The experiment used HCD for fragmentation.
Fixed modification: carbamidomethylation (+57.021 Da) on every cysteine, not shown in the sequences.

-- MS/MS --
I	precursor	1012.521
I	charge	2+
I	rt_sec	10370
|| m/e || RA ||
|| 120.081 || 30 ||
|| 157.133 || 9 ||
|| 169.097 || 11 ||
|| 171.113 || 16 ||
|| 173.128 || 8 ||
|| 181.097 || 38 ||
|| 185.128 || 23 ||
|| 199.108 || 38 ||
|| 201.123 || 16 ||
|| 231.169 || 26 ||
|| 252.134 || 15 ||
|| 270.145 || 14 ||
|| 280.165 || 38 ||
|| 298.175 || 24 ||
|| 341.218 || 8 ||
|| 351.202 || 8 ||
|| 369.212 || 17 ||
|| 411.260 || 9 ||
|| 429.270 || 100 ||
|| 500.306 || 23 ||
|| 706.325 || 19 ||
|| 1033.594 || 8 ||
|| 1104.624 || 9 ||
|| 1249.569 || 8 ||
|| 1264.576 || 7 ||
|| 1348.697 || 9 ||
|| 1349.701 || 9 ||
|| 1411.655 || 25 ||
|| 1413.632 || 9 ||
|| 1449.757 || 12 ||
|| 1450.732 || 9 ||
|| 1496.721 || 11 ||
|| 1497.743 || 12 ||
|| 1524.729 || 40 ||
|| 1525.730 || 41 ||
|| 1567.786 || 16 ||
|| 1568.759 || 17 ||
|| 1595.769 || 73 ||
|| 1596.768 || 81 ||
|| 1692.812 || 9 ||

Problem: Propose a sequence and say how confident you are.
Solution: IAFGGETDEATRYIAPTVL
Reliability: 0.99

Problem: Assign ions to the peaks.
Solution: 120.081 [immonium F] | 157.133 [a2] | 169.097 [int(AP)] | 171.113 [int(PT-CO)] | 173.128 [int(TV-CO)] | 181.097 [int(PT-H2O)] | 185.128 [b2] | 199.108 [int(PT)] | 201.123 [int(TV)] | 231.169 [y2] | 252.134 [int(APT-H2O)] | 270.145 [int(APT)] | 280.165 [int(PTV-H2O)] | 298.175 [int(PTV)] | 369.212 [int(APTV)] | 411.260 [y4-H2O] | 429.270 [y4] | 500.306 [y5] | 706.325 [b13^2] | 1033.594 [y9] | 1104.624 [y10] | 1348.697 [y12] | 1349.701 [y12+i] | 1411.655 [b13] | 1449.757 [y13] | 1524.729 [b14] | 1525.730 [b14+i] | 1595.769 [b15] | 1596.768 [b15+i] | 1692.812 [b16]

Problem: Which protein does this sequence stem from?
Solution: Aldehyde dehydrogenase family 3 member A2 (ALDH3A2, P51648), residues 300 to 318.

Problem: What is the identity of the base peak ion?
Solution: The peak at m/z 429.270 is the ion y4, which here means the last 4 residues (PTVL), charge 1+.